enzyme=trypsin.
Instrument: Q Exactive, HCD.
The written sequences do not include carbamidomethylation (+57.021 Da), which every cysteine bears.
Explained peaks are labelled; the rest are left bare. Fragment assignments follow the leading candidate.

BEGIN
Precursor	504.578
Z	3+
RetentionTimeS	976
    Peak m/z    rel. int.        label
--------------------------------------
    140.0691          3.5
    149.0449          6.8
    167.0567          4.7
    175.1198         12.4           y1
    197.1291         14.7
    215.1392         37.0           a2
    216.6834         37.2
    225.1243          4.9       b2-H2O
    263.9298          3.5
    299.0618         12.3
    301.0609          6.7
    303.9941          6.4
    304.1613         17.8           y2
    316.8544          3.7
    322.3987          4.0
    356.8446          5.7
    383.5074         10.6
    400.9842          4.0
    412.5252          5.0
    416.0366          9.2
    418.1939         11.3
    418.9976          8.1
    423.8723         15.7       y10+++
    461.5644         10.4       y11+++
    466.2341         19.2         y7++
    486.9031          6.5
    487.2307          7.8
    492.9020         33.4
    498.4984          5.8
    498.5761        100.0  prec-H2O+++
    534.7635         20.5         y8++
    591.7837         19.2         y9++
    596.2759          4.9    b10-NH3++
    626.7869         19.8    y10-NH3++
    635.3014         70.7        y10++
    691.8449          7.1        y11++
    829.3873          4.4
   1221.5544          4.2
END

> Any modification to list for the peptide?
The answer is no.

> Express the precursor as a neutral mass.
Subtract 1.00728 from the m/z and multiply the result by 3: 1510.712 Da.

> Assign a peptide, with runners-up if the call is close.
ELSNHNERVEER 99%